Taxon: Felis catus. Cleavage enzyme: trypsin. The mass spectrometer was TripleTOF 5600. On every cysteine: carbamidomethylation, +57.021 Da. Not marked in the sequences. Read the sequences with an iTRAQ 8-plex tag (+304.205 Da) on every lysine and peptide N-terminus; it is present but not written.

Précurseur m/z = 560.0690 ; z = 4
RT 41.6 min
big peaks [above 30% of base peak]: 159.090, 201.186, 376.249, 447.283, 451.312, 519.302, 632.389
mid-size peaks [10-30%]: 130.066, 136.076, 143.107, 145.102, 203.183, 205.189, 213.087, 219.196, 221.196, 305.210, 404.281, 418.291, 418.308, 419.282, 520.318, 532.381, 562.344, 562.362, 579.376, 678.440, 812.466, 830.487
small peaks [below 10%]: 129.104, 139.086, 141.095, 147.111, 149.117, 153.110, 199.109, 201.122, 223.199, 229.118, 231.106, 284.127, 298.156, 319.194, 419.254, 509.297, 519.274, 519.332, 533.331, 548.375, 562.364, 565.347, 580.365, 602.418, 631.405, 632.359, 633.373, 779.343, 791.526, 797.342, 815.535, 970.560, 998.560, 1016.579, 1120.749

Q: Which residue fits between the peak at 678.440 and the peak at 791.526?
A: The two peaks differ by 113.086; this matches leucine or isoleucine (L/I), residue mass 113.084.

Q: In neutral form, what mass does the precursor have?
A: With 1.00728 as the proton mass, (m/z − 1.00728) × 4 = 2236.247 Da.

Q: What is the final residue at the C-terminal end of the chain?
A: Lysine [K].

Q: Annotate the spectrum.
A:
ion	m/z
imm(W)	159.090
whole tag	305.210
b1	404.281
y1	451.312
b2	519.302
y2-NH3	562.344
y2	579.376
b3	632.389
y3	678.440
y4	791.526
b5-H2O	812.466
b5	830.487
b6-H2O	998.560
b6	1016.579

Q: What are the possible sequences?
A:
#1 VDLPTWEAETIVQK | confident

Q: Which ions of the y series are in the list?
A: y1, y2, y3 and y4.